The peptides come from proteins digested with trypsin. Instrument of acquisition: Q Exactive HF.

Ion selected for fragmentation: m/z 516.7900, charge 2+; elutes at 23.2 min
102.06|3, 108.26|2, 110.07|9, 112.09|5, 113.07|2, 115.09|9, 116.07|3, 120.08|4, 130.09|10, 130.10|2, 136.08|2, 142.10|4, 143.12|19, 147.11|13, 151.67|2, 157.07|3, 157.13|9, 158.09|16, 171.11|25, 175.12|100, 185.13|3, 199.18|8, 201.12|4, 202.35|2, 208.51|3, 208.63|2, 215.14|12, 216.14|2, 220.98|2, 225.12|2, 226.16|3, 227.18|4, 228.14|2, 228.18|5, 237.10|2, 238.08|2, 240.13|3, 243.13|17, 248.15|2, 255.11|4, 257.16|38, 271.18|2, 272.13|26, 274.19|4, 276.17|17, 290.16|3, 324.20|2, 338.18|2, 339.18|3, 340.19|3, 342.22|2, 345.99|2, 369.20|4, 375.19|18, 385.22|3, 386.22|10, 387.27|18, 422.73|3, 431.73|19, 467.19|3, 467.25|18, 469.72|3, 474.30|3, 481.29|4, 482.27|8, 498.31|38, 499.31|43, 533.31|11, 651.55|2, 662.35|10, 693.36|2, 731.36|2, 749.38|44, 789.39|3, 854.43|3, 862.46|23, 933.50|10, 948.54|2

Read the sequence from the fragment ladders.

The precursor, m/z 516.7900 with charge state 2+, has neutral mass 1031.565 Da.

y ions, from the C-terminus, starting at water plus a proton (19.018):
y1 175.12: +156.10 = R
y2 276.17: +101.05 = T
y4 533.31: +257.14 = a gap (could be E + K, or R + T, in either order)
y5 662.35: +129.04 = E
y6 749.38: +87.03 = S
y7 862.46: +113.08 = L/I
y8 933.50: +71.04 = A
End of the y ladder to MH+: 99.07 = V

So far the sequence reads VALSE[257.14 Da]TR, with masses in place of the unread parts. L is written for L/I.

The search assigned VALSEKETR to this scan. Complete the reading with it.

257.14 Da is KE, whose residues add up to 257.138.
Calculated mass 1031.561 Da; observed 1031.565 Da.

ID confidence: confident, 99%
Peak annotations:
| m/z | ion |
|---|---|
| 175.12 | y1 |
| 276.17 | y2 |
| 533.31 | y4 |
| 662.35 | y5 |
| 749.38 | y6 |
| 375.19 | y6²⁺ |
| 862.46 | y7 |
| 431.73 | y7²⁺ |
| 933.50 | y8 |
| 467.25 | y8²⁺ |
| 171.11 | b2 |
| 158.09 | y1-NH3 |
| 422.73 | y7-H2O²⁺ |
| 143.12 | a2 |
| 157.13 | AL-CO internal |
| 185.13 | AL internal |
| 201.12 | LS internal |
| 102.06 | immonium E |
| 112.09 | immonium R-NH3 |